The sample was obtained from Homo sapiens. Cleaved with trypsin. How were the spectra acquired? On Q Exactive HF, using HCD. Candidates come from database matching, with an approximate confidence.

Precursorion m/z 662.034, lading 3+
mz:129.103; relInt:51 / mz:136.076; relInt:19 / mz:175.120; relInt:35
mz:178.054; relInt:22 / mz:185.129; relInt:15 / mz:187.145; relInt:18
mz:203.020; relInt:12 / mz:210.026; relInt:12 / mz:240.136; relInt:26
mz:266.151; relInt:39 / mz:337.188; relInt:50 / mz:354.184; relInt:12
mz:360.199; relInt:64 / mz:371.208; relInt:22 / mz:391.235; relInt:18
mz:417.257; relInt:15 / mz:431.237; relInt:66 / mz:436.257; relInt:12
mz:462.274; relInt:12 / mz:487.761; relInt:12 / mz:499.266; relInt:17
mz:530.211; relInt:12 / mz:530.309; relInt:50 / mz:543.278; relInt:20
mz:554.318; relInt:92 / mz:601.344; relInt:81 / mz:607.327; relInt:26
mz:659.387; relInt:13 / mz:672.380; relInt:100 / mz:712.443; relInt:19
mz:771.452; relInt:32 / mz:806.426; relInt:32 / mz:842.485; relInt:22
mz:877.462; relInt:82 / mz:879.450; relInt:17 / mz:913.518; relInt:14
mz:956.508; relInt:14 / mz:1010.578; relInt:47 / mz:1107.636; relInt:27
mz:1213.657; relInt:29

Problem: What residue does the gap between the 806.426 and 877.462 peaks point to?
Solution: It works out to 71.036, which fits alanine (A) (residue mass 71.037).

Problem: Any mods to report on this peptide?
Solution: The answer is no.

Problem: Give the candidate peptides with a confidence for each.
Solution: {"LAACGPPPVAPPAAVAAVAGGAR": "99%"}

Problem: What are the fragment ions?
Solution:
y1: 175.12
b2: 185.13
int PAA: 240.14
int APP: 266.15
int APPA: 337.19
y4: 360.20
int PPPV: 391.24
y5: 431.24
int PPAAV: 436.26
int PPPVA: 462.27
y6: 530.31
y13++: 554.32
y7: 601.34
y8: 672.38
y9: 771.45
b9: 806.43
y10: 842.49
b10: 877.46
y11: 913.52
b11-H2O: 956.51
y12: 1010.58
y13: 1107.64

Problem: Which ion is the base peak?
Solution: m/z 672.380, ion y8, the last 8 residues (AAVAGGAR), charge 1+.

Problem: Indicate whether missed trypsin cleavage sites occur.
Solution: None present.

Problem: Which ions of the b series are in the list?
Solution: b2, b9 and b10.